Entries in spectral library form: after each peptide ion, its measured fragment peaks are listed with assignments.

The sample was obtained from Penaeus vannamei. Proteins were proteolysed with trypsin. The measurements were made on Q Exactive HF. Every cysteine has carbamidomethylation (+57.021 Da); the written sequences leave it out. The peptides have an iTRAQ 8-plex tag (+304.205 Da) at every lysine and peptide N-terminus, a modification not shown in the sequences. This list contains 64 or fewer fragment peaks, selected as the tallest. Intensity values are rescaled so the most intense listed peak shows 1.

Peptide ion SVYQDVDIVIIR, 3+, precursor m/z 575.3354
101.071 / 0.13 = imm Q
110.071 / 0.05
136.076 / 1.00 = imm Y
141.092 / 0.05
143.100 / 0.06
145.099 / 0.09
158.081 / 0.05
160.088 / 0.06
163.098 / 0.16
175.119 / 0.30 = y1
181.097 / 0.08
185.165 / 0.05 = int(IV-CO)
187.107 / 0.10 = int(DV-CO)
197.165 / 0.05
198.087 / 0.05
201.124 / 0.08 = int(DI-CO)
201.182 / 0.09
203.184 / 0.06
213.160 / 0.08 = int(IV)
215.102 / 0.06 = int(DV)
219.192 / 0.10
221.194 / 0.07
225.159 / 0.05
226.082 / 0.05
227.066 / 0.05
229.118 / 0.06 = int(DI)
244.093 / 0.14 = int(QD)
253.079 / 0.08
262.150 / 0.10
271.176 / 0.10 = y2-NH3
288.203 / 0.10 = y2
292.129 / 0.11 = int(YQ)
305.209 / 0.09
328.186 / 0.12 = int(VDI)
330.130 / 0.05 = int(DVD)
372.202 / 0.04
374.232 / 0.23
384.260 / 0.05 = y3-NH3
390.129 / 0.10
392.242 / 0.41 = b1
401.286 / 0.24 = y3
407.155 / 0.11 = int(YQD)
418.294 / 0.07
441.271 / 0.04 = int(DIVI)
451.314 / 0.18
463.317 / 0.11 = a2
473.300 / 0.26 = b2-H2O
491.310 / 0.75 = b2
500.355 / 0.39 = y4
532.333 / 0.08
564.403 / 0.05
613.439 / 0.39 = y5
626.382 / 0.09 = a3
645.417 / 0.06
654.374 / 0.28 = b3
697.380 / 0.05
728.466 / 0.65 = y6
782.434 / 0.08 = b4
827.534 / 0.18 = y7
897.458 / 0.29 = b5
942.563 / 0.28 = y8
1053.592 / 0.07 = y9-NH3
1070.626 / 0.06 = y9
1111.559 / 0.10 = b7
Posterior probability: 99%

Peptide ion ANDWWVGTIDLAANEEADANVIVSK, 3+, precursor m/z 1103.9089
130.065 / 0.11
136.076 / 0.20
143.101 / 0.16
145.099 / 0.25
159.092 / 0.18 = imm W
186.088 / 0.14 = int(AN)
201.182 / 0.45
203.184 / 0.19
219.193 / 0.50
221.194 / 0.13
229.117 / 0.11 = int(ID)
233.129 / 0.48
235.107 / 0.12
244.093 / 0.19 = int(NE)
253.080 / 0.23
261.123 / 0.47
305.208 / 0.21
362.172 / 0.34
376.247 / 0.19 = b1
387.187 / 0.28 = int(GTID)
438.200 / 0.14
451.316 / 0.81 = y1
452.325 / 0.12
463.220 / 0.26
481.230 / 0.56
486.256 / 0.12
489.244 / 0.12
490.292 / 0.16 = b2
508.308 / 0.14
538.349 / 1.00 = y2
538.775 / 0.15
543.826 / 0.19
551.286 / 0.11
605.318 / 0.48 = b3
608.807 / 0.11
619.334 / 0.16
637.417 / 0.72 = y3
664.372 / 0.15
665.358 / 0.18
732.417 / 0.26
750.502 / 0.76 = y4
791.396 / 0.46 = b4
845.505 / 0.31
849.569 / 0.23 = y5
902.531 / 0.16
949.480 / 0.16 = a5
963.616 / 0.22 = y6
977.477 / 0.68 = b5
998.079 / 0.15
1015.610 / 0.23
1034.655 / 0.18 = y7
1076.545 / 0.81 = b6
1086.645 / 0.23
1133.562 / 0.16 = b7
1149.677 / 0.18 = y8
1157.686 / 0.23
1216.605 / 0.16 = b8-H2O
1220.727 / 0.15
1234.615 / 0.13 = b8
1270.777 / 0.12
1462.729 / 0.24 = b10
1575.829 / 0.11
1646.860 / 0.12 = b12
1727.908 / 0.12
Posterior probability: 99%

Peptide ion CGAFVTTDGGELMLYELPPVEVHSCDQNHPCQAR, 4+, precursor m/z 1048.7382
104.053 / 0.04 = imm M
136.076 / 0.12 = imm Y
175.119 / 0.08 = y1
187.071 / 0.07 = int(GE)
217.137 / 0.07 = int(LM-CO)
243.133 / 0.04 = int(EL)
244.092 / 0.09 = int(DQ)
245.131 / 0.09 = int(LM)
249.159 / 0.08 = int(LY-CO)
277.154 / 0.09 = int(LY)
293.113 / 0.14 = int(YE)
294.180 / 0.06 = int(PPV)
305.207 / 0.06
331.124 / 0.04 = int(TDGG)
359.118 / 0.08 = int(DGGE)
406.196 / 0.11 = int(LYE)
420.220 / 0.04
423.223 / 0.18 = int(PPVE)
432.171 / 0.06
460.166 / 0.09
465.237 / 0.13 = b1
470.743 / 0.05
494.297 / 0.06
503.256 / 0.04
512.262 / 0.10
522.293 / 0.10 = int(PPVEV)
537.235 / 0.04 = int(MLYE)
543.203 / 0.06
561.213 / 0.16
593.296 / 0.17 = b3
607.292 / 0.13
631.295 / 0.35 = y5
635.803 / 0.19
659.352 / 0.06 = int(PPVEVH)
674.297 / 0.06
677.636 / 0.11 = y17³⁺
691.318 / 0.07
700.324 / 0.31
740.365 / 0.24 = b4
755.305 / 0.06 = y12²⁺
756.866 / 0.16
768.356 / 0.07 = y6
804.839 / 0.04 = y13²⁺
839.433 / 0.56 = b5
922.470 / 0.04 = b6-H2O
940.481 / 0.17 = b6
967.424 / 0.11 = y16²⁺
1006.944 / 0.06 = y17-H2O²⁺
1007.441 / 0.16 = y17-NH3²⁺
1010.458 / 0.13 = y8
1015.950 / 1.00 = y17²⁺
1021.442 / 0.06
1041.530 / 0.07 = b7
1072.491 / 0.11 = y18²⁺
1128.009 / 0.04 = y19-H2O²⁺
1137.018 / 0.05 = y19²⁺
1156.555 / 0.12 = b8
1213.577 / 0.04 = b9
1218.550 / 0.11 = y20²⁺
1270.601 / 0.04 = b10
1372.552 / 0.10 = y11
1399.643 / 0.19 = b11
1509.605 / 0.09 = y12
1512.719 / 0.08 = b12
Posterior probability: 99%